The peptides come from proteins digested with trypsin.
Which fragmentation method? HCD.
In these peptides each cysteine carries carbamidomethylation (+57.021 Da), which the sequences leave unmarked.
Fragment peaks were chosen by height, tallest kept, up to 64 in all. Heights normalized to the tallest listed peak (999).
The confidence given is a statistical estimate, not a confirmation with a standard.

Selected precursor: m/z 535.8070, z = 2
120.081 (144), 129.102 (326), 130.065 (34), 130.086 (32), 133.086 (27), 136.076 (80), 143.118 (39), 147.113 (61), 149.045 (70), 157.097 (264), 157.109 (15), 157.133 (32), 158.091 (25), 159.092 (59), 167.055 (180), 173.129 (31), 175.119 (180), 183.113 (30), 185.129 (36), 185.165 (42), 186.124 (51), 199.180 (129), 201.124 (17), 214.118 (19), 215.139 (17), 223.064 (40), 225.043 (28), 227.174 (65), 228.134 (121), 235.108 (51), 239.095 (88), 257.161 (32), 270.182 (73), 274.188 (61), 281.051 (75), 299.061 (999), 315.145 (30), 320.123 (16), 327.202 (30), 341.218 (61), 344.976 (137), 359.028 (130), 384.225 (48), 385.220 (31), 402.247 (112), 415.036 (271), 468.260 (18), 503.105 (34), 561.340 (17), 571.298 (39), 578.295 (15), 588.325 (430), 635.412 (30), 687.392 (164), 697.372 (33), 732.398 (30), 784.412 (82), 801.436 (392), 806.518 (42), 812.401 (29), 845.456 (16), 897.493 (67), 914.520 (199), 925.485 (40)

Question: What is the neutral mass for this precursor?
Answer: Result 1069.599 Da; calc: (m/z − 1.00728) × 2.

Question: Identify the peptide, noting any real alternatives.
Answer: [Carbamyl]-LLNVWQVR (confidence 99%)

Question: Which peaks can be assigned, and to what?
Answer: 175.12 -> y1 | 274.19 -> y2 | 402.25 -> y3 | 588.33 -> y4 | 687.39 -> y5 | 801.44 -> y6 | 914.52 -> y7 | 157.10 -> b1 | 270.18 -> b2 | 384.23 -> b3 | 157.11 -> y1-H2O | 158.09 -> y1-NH3 | 257.16 -> y2-NH3 | 385.22 -> y3-NH3 | 571.30 -> y4-NH3 | 784.41 -> y6-NH3 | 897.49 -> y7-NH3 | 129.10 -> a1 | 186.12 -> internal NV-CO | 214.12 -> internal NV | 228.13 -> internal LN | 315.15 -> internal WQ | 327.20 -> internal LNV | 159.09 -> immonium W

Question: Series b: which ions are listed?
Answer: b1, b2 and b3.

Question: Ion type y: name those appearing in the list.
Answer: y1, y2, y3, y4, y5, y6 and y7.

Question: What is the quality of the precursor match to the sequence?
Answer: That is an error of -3.6 ppm, since the calculated m/z is 535.8089.

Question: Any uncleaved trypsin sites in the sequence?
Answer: There are none.